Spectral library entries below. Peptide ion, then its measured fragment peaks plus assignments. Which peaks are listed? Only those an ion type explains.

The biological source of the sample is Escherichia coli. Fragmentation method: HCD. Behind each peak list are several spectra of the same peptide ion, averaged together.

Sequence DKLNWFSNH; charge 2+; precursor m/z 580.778
110.072	19	imm H
120.081	100	imm F
156.077	12	y1
226.119	10	b2-H2O
244.129	7	b2
339.201	6	b3-H2O
357.153	5	y3
494.236	39	b8-H2O++
504.220	8	y4
690.299	5	y5
804.341	9	y6
Confidence in the match: almost certain, 99%

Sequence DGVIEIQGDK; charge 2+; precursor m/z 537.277
101.071	26	imm Q
102.055	17	imm E
129.102	84	y1-H2O
130.087	44	y1-NH3
145.061	22	a2
147.113	72	y1
158.093	13	internal QG-CO
173.056	59	b2
185.165	27	internal VI-CO
186.088	11	internal QG
213.160	9	internal VI
242.150	22	internal IQ
244.129	50	a3
262.140	20	y2
272.124	79	b3
299.172	11	internal IQG
301.114	24	internal QGD
319.161	85	y3
353.182	12	internal EIQ-H2O
356.219	11	internal IEI
371.193	9	internal EIQ
429.210	36	y4-H2O
430.193	71	y4-NH3
447.220	64	y4
560.304	81	y5
671.335	26	y6-H2O
689.347	99	y6
802.430	100	y7
Confidence in the match: almost certain, 99%